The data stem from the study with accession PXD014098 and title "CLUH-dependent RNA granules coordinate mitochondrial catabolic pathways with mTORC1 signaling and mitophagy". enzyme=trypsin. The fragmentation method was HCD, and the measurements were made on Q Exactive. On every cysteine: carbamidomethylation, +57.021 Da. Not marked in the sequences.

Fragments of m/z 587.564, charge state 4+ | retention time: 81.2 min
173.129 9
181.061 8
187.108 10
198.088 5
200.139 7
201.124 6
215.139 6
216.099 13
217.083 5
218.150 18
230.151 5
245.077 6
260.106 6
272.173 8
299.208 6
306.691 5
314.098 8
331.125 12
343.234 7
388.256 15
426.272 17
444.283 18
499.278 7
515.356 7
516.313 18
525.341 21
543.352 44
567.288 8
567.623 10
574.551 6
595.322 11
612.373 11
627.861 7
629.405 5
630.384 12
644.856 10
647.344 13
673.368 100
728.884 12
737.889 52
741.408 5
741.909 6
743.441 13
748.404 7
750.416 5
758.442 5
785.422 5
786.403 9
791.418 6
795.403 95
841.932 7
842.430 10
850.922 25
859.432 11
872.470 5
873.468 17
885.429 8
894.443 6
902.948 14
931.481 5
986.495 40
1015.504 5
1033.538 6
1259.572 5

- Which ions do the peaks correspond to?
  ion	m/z
int VS	187.108
int SQ-H2O	198.088
y2-H2O	200.139
y2-NH3	201.124
int TI	215.139
int SQ	216.099
int DE-CO	217.083
y2	218.150
b2	230.151
int DE	245.077
int MQ	260.106
b6-H2O^2+	306.691
int SQD	331.125
b3	343.234
y4	388.256
b4-H2O	426.272
b4	444.283
a5	515.356
y5	516.313
b5-H2O	525.341
b5	543.352
y11^2+	595.322
b6-H2O	612.373
b6	630.384
y12^2+	644.856
y13^2+	673.368
y14-H2O^2+	728.884
y14^2+	737.889
b7-NH3	741.408
y7	748.404
b7	758.442
y15-H2O^2+	786.403
b15-H2O^2+	791.418
y15^2+	795.403
b16-H2O^2+	841.932
b16-NH3^2+	842.430
y16-NH3^2+	850.922
y16^2+	859.432
b8	873.468
y17-NH3^2+	894.443
y17^2+	902.948
y10	1033.538

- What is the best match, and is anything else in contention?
  1. KTITVSQDEGVRPSTTMQGLAK (99%)

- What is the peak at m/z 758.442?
  m/z: 758.442 | Ion: b7 | Description: the first 7 residues (KTITVSQ), charge 1+

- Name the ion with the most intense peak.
  What appears at m/z 673.368 is y13^2+, namely the last 13 residues (GVRPSTTMQGLAK), charge 2+.

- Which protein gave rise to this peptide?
  3-ketoacyl-CoA thiolase A, peroxisomal (Acaa1a, Q921H8), residues 238 to 259 (not unique: other genes encoding it, 1).

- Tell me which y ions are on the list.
  y2, y4, y5, y7, y10, y11, y12, y13, y14, y15, y16 and y17.